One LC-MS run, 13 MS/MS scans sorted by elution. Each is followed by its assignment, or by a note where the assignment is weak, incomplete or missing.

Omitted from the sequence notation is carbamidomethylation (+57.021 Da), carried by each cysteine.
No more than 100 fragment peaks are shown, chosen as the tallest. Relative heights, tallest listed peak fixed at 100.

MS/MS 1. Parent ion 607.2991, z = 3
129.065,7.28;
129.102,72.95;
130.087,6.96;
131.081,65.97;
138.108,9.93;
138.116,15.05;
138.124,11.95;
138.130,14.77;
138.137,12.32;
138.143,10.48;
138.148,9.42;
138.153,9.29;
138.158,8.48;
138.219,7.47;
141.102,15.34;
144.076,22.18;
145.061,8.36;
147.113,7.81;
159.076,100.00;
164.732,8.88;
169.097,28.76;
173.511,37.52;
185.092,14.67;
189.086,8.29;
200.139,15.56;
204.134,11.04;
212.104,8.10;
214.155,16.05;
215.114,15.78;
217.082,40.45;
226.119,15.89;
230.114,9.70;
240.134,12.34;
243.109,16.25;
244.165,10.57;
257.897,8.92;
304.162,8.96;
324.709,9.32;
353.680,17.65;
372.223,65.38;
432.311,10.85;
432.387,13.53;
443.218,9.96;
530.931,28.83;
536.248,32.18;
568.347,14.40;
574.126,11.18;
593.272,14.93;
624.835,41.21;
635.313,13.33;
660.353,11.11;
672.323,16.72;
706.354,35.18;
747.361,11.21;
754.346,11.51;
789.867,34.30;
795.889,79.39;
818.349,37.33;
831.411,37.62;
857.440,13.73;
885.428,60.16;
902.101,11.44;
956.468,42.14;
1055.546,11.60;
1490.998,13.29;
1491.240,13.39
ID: SAAPAETHVAPSEEAPQK
Probability correct: 90%
Fragment annotation: 129.10 [y1-H2O], 130.09 [y1-NH3], 131.08 [a2], 147.11 [y1], 159.08 [b2], 212.10 [b3-H2O], 230.11 [b3], 240.13 [internal AAP], 372.22 [y3], 443.22 [y8^2+], 530.93 [y15^3+], 536.25 [internal PAETH], 635.31 [internal PAETHV], 747.36 [y14^2+], 795.89 [y15^2+], 831.41 [y16^2+], 885.43 [y8], 956.47 [y9]

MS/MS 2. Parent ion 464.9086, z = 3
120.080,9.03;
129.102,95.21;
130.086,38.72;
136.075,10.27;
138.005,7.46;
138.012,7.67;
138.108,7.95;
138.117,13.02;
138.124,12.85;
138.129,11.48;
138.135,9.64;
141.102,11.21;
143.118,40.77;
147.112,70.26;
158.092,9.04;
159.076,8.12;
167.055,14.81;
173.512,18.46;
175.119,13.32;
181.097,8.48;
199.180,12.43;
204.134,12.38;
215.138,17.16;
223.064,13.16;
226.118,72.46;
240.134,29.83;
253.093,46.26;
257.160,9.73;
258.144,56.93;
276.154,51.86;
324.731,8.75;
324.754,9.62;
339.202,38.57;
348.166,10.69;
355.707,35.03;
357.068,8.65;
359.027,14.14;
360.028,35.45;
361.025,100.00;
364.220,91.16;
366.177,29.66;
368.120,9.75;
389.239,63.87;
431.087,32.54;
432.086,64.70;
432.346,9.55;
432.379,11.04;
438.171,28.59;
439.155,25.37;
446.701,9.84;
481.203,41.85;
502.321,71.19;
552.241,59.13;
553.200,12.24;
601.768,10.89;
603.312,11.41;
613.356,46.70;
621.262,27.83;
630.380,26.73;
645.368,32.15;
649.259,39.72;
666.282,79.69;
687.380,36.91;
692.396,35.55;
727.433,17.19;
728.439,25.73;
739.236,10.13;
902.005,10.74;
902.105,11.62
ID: IDHDANPQIIEK
Probability correct: 99%
Fragment annotation: 129.10 [y1-H2O], 130.09 [y1-NH3], 147.11 [y1], 226.12 [internal PQ], 253.09 [internal DH], 258.14 [y2-H2O], 276.15 [y2], 339.20 [internal PQI], 348.17 [b3-H2O], 355.71 [y6-NH3^2+], 364.22 [y6^2+], 366.18 [b3], 368.12 [internal DHD], 389.24 [y3], 438.17 [internal HDAN], 439.16 [internal DHDA], 481.20 [b4], 502.32 [y4], 552.24 [b5], 613.36 [y5-NH3], 630.38 [y5], 649.26 [b6-NH3], 666.28 [b6], 727.43 [y6]

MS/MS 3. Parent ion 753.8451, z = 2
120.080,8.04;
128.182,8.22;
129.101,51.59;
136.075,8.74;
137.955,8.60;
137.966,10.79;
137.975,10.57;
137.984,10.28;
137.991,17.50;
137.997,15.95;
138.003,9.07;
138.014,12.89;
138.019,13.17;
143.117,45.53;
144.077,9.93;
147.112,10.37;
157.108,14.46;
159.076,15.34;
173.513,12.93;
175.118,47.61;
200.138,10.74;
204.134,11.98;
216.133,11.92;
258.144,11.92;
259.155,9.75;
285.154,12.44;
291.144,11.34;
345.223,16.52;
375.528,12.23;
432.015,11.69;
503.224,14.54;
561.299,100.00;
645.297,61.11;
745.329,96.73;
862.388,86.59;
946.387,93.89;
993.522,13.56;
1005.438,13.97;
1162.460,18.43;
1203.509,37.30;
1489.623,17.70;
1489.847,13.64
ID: RFPEDEGDSEAVR
Probability correct: 90%
Fragment annotation: 120.08 [imm F], 157.11 [y1-H2O], 175.12 [y1], 345.22 [y3], 561.30 [y5], 645.30 [b5], 745.33 [p-NH3^2+], 862.39 [y8], 946.39 [b8], 1162.46 [b10], 1203.51 [y11]

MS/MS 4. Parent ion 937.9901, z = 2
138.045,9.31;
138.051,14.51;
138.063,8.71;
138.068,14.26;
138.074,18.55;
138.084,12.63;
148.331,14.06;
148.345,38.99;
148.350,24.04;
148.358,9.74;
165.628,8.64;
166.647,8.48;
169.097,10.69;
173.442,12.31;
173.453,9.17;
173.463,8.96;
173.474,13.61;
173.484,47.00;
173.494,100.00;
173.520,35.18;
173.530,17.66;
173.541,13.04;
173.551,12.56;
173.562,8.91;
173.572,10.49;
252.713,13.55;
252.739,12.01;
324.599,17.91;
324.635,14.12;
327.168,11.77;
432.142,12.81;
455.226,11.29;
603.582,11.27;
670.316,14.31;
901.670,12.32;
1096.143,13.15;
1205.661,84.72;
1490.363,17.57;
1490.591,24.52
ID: APASQSQPATPPAPVASAAR
Probability correct: 60%
Fragment annotation: 169.10 [b2], 327.17 [b4], 455.23 [b5], 670.32 [b7], 1205.66 [y13]

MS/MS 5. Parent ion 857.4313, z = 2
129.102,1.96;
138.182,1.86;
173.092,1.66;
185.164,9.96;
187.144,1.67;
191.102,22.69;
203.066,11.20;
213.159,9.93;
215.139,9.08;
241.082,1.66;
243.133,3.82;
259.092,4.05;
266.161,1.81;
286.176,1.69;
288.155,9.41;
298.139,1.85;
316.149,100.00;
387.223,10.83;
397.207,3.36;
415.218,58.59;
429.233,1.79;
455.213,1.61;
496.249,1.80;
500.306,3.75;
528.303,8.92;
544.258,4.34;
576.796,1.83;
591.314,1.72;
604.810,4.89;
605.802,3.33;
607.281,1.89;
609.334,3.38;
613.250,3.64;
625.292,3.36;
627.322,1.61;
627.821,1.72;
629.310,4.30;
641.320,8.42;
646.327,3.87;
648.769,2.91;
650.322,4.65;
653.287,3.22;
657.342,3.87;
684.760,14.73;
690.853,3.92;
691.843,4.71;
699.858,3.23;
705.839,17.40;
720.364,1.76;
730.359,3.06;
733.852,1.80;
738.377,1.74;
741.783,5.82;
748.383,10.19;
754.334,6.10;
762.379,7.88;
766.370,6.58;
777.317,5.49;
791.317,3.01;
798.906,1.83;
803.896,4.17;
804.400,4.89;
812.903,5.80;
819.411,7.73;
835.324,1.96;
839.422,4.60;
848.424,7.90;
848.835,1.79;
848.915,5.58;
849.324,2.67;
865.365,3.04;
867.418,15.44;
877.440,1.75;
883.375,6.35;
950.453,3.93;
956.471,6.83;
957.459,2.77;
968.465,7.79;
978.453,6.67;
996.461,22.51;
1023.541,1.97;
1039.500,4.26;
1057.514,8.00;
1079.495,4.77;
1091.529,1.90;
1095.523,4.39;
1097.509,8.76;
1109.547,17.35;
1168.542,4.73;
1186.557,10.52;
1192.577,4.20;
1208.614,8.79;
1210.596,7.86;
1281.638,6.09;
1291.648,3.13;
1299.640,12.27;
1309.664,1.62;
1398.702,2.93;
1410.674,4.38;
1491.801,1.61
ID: SDIVIETHKEEELTA
Probability correct: 50%
Also possible: SDLVIETHKEEELTA (50%)
The sequence fits with Ile and with Leu.
Fragment annotation (top candidate): 173.09 [y2-H2O], 185.16 [internal IV-CO], 187.14 [internal LT-CO], 191.10 [y2], 203.07 [b2], 213.16 [internal IV], 215.14 [internal LT], 241.08 [internal EE-H2O], 243.13 [internal IE], 259.09 [internal EE], 266.16 [internal HK], 286.18 [y3-H2O], 288.16 [a3], 298.14 [b3-H2O], 316.15 [b3], 387.22 [a4], 397.21 [b4-H2O], 415.22 [b4], 496.25 [internal ETHK], 500.31 [a5], 528.30 [b5], 544.26 [y5-H2O], 576.80 [b10^2+], 641.32 [b11^2+], 650.32 [y11^2+], 657.34 [b6], 690.85 [y12-H2O^2+], 699.86 [y12^2+], 705.84 [b12^2+], 762.38 [b13^2+], 803.90 [b14-H2O^2+], 804.40 [b14-NH3^2+], 812.90 [b14^2+], 819.41 [y7], 848.42 [p-H2O^2+], 848.92 [p-NH3^2+], 877.44 [b8-H2O], 956.47 [y8], 1023.54 [b9], 1039.50 [y9-H2O], 1057.51 [y9], 1168.54 [y10-H2O], 1186.56 [y10], 1281.64 [b11], 1299.64 [y11], 1398.70 [y12], 1410.67 [b12]

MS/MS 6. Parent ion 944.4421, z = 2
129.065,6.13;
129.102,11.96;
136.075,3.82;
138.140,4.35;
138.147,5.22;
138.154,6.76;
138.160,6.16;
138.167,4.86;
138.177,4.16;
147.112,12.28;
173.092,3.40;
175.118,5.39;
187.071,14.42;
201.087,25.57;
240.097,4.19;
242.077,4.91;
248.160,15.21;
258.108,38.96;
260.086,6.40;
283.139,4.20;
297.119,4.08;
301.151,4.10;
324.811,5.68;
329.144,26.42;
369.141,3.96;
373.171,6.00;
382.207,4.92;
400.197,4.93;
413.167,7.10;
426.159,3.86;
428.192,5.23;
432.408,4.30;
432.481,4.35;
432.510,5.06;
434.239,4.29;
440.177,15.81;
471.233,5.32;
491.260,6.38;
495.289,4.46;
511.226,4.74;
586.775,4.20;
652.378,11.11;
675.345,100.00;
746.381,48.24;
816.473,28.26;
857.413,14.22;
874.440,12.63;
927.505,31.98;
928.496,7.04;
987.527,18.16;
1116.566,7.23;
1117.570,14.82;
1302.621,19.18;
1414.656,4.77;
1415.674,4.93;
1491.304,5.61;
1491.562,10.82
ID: AGEAEQGEELQAPSGWTK
Probability correct: 99%
Fragment annotation: 129.07 [b2], 129.10 [y1-H2O], 147.11 [y1], 173.09 [internal EA-CO], 187.07 [internal GE], 201.09 [internal EA], 240.10 [b3-H2O], 248.16 [y2], 258.11 [b3], 301.15 [a4], 329.14 [b4], 428.19 [internal PSGW], 434.24 [y3], 440.18 [b5-H2O], 491.26 [y4], 675.35 [y6], 746.38 [y7], 857.41 [y8-NH3], 874.44 [y8], 987.53 [y9], 1116.57 [y10], 1302.62 [y12]

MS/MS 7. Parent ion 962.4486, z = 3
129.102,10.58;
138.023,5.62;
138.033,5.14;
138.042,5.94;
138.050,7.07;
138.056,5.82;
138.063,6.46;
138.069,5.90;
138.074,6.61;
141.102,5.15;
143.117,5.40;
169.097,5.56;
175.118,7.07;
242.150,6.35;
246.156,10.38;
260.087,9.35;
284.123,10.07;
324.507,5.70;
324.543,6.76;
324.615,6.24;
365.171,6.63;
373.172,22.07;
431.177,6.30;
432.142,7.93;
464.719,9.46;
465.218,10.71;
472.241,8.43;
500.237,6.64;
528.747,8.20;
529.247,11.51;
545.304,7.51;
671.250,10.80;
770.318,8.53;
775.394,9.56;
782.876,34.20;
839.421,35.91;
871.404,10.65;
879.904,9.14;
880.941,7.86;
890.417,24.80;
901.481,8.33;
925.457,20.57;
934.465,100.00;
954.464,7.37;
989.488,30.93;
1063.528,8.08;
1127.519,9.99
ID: AM[Oxidation]RPDAAAAGAGAPADEEEVVDETGIEAR
Probability correct: 90%
Fragment annotation: 175.12 [y1], 246.16 [y2], 284.12 [internal PDA], 365.17 [b7^2+], 464.72 [b10^2+], 465.22 [b10^2+ iso1], 500.24 [b11^2+], 528.75 [b12^2+], 545.30 [y5], 671.25 [internal PADEEE], 775.39 [y7], 871.40 [b9], 879.90 [y16^2+], 890.42 [y8], 989.49 [y9], 1063.53 [b13-CH4SO], 1127.52 [b13]

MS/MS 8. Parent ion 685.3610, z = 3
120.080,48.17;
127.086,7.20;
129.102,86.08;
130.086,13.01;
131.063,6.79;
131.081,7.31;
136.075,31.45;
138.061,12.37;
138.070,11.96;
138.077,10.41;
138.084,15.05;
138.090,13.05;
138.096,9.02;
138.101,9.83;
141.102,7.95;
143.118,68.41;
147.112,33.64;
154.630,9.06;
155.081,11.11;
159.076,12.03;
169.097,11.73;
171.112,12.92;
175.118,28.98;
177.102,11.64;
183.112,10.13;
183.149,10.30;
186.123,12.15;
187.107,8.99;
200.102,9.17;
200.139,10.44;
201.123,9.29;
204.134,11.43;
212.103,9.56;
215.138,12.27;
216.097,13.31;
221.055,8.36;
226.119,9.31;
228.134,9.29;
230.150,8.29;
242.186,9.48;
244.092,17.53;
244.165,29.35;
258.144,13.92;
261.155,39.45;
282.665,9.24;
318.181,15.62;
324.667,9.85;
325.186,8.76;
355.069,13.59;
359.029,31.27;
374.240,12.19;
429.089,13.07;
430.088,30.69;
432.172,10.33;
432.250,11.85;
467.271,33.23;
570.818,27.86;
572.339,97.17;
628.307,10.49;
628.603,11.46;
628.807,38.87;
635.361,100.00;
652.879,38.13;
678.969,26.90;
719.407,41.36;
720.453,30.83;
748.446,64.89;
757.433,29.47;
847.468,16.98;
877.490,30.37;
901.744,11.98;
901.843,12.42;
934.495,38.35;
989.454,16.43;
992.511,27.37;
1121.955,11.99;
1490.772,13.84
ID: RPAAAPAIEDQSQFPTLGGK
Probability correct: 99%
Fragment annotation: 120.08 [imm F], 129.10 [y1-H2O], 130.09 [y1-NH3], 131.08 [y3^2+], 141.10 [internal PA-CO], 143.12 [internal LG-CO], 147.11 [y1], 169.10 [internal PA], 171.11 [internal LG], 186.12 [y2-H2O], 187.11 [y2-NH3], 204.13 [y2], 215.14 [internal TL], 216.10 [internal QS], 228.13 [internal LGG], 244.09 [internal DQ], 261.16 [y3], 282.67 [b6^2+], 318.18 [b7^2+], 374.24 [y4], 467.27 [b5], 572.34 [y6], 635.36 [b7], 719.41 [y7], 720.45 [a8], 748.45 [b8], 847.47 [y8], 877.49 [b9], 934.50 [y9], 992.51 [b10]

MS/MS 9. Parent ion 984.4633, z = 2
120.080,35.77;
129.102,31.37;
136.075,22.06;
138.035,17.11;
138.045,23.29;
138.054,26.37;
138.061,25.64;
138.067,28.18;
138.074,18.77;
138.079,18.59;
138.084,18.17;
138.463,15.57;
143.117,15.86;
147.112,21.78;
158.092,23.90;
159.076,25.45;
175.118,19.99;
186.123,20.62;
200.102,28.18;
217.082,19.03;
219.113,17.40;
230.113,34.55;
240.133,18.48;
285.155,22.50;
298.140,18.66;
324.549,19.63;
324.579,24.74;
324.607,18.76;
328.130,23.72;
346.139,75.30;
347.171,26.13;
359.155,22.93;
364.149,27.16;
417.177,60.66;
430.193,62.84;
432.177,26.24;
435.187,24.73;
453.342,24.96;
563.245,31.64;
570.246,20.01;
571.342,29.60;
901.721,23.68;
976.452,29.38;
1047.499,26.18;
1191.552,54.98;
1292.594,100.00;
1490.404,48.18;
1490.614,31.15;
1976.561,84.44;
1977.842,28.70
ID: ESFAQITGSASAAEAEAEAK
Probability correct: 90%
Fragment annotation: 120.08 [imm F], 129.10 [y1-H2O], 147.11 [y1], 217.08 [b2], 230.11 [internal ASA], 346.14 [b3-H2O], 347.17 [internal FAQ], 359.16 [internal SAAE], 364.15 [b3], 417.18 [b4-H2O], 435.19 [b4], 563.25 [b5], 976.45 [y10], 1047.50 [y11], 1191.55 [y13], 1292.59 [y14]

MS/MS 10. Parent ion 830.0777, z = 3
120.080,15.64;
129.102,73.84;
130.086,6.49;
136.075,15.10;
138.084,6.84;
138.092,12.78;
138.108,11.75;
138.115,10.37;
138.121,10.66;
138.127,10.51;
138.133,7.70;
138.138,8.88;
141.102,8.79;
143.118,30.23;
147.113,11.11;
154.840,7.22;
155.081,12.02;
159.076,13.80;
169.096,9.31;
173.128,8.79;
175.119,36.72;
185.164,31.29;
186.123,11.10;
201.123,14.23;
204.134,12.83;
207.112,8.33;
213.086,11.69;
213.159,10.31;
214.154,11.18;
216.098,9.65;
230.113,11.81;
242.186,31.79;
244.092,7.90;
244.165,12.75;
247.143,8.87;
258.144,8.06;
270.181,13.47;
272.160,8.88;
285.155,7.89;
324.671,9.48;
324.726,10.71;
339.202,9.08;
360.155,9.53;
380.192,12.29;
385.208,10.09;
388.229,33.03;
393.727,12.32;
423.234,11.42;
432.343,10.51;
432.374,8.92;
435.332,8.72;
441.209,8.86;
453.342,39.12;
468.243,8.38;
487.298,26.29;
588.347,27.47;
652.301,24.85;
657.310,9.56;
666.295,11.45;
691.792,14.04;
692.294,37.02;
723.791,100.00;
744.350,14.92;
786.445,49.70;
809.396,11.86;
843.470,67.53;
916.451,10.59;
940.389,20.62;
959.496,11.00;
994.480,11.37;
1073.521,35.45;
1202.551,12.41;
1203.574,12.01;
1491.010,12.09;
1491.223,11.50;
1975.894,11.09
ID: GSSQVEGVVTLTQEDDGPTTVNVR
Probability correct: 90%
Fragment annotation: 175.12 [y1], 385.21 [internal VEGV], 388.23 [y3], 393.73 [y7^2+], 441.21 [b5-H2O], 487.30 [y4], 588.35 [y5], 744.35 [b8], 786.45 [y7], 843.47 [y8], 1073.52 [y10]

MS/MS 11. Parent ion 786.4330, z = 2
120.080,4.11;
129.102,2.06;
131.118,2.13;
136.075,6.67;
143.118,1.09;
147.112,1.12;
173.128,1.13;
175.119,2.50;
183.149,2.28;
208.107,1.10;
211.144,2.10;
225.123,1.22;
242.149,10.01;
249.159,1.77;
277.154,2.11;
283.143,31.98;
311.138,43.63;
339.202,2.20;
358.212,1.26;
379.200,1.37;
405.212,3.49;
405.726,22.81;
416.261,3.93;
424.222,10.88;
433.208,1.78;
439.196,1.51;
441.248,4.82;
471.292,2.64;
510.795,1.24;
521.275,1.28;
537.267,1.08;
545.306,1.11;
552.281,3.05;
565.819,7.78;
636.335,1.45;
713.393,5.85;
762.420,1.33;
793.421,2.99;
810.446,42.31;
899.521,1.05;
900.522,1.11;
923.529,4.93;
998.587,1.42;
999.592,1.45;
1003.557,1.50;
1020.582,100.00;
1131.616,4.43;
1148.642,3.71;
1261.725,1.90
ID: FYLQPLPPAEAAVR
Probability correct: 99%
Fragment annotation: 120.08 [imm F], 136.08 [imm Y], 175.12 [y1], 183.15 [internal PL-CO], 211.14 [internal PL], 242.15 [internal LQ], 249.16 [internal YL-CO], 277.15 [internal YL], 283.14 [a2], 311.14 [b2], 339.20 [internal LQP], 405.21 [internal YLQ], 405.73 [y8^2+], 416.26 [y4], 424.22 [b3], 510.80 [y10^2+], 537.27 [internal PPAEAA], 545.31 [y5], 552.28 [b4], 565.82 [y11-H2O^2+], 713.39 [y7], 762.42 [b6], 793.42 [y8-NH3], 810.45 [y8], 923.53 [y9], 1003.56 [y10-NH3], 1020.58 [y10], 1131.62 [y11-NH3], 1148.64 [y11], 1261.73 [y12]

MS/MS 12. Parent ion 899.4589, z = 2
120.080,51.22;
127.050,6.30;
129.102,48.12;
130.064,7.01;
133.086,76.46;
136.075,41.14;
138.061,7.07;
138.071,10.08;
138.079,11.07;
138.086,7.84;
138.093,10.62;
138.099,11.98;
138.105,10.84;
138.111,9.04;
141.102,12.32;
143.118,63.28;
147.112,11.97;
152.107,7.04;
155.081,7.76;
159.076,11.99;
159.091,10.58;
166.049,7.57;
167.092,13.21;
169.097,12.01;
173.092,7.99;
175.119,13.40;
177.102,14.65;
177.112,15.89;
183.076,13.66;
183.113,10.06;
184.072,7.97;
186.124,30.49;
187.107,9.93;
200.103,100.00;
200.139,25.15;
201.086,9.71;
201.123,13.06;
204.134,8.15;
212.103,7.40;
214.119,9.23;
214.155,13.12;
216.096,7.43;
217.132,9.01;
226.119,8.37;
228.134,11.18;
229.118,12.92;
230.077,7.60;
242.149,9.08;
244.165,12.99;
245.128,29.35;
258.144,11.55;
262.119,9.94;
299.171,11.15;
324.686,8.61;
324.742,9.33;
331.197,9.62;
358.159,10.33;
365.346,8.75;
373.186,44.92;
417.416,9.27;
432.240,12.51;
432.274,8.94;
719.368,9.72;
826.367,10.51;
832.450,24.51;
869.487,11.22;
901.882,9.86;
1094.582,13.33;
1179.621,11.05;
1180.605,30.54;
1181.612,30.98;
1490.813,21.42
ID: AQVEEFYVITWTSPK
Probability correct: 99%
Fragment annotation: 120.08 [imm F], 129.10 [y1-H2O], 136.08 [imm Y], 147.11 [y1], 159.09 [imm W], 183.08 [b2-NH3], 200.10 [b2], 244.17 [y2], 299.17 [b3], 331.20 [y3], 358.16 [internal VEE], 432.24 [y4], 719.37 [y6], 832.45 [y7], 1094.58 [y9], 1180.61 [b10], 1181.61 [b10 iso1]

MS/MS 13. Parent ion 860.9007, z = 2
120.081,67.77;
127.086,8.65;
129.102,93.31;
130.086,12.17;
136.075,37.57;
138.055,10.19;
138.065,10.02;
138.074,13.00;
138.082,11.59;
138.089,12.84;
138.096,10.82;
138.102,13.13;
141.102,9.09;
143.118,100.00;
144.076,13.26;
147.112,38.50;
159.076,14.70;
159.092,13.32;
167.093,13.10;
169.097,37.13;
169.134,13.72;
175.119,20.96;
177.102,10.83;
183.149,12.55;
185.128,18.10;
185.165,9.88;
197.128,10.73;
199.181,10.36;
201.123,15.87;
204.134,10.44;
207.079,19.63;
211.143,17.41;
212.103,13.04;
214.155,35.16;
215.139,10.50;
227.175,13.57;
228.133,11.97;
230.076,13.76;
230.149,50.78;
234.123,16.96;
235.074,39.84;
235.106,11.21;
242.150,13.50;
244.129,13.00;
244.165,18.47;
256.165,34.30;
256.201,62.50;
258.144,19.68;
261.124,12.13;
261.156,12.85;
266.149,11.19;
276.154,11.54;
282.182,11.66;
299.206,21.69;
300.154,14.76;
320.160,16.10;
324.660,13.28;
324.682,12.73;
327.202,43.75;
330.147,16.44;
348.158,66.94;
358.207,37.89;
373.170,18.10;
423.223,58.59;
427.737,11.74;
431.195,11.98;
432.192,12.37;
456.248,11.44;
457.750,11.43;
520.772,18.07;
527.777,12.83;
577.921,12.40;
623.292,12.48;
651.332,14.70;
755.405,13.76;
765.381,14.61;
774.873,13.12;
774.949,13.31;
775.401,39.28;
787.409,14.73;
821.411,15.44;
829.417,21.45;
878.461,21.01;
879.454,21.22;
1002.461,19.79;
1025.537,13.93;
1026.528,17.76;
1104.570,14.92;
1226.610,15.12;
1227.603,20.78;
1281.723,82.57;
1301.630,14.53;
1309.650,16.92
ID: M[Oxidation]SIM[Oxidation]NSFINDIFEK
Probability correct: 99%
Fragment annotation: 120.08 [imm F], 129.10 [y1-H2O], 130.09 [y1-NH3], 147.11 [y1], 207.08 [a2], 235.07 [b2], 258.14 [y2-H2O], 276.15 [y2], 320.16 [a3], 330.15 [b3-H2O], 348.16 [b3], 423.22 [y3], 431.20 [b4-CH4SO], 456.25 [internal INDI], 651.33 [y5], 765.38 [y6], 878.46 [y7], 1025.54 [y8], 1226.61 [y10], 1227.60 [y10 iso1]

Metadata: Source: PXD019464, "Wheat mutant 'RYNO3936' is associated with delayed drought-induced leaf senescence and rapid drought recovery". The sample derives from Triticum aestivum. Conditions of this sample: material: leaf. Proteins were subjected to digestion with trypsin. Instrument | Orbitrap Fusion.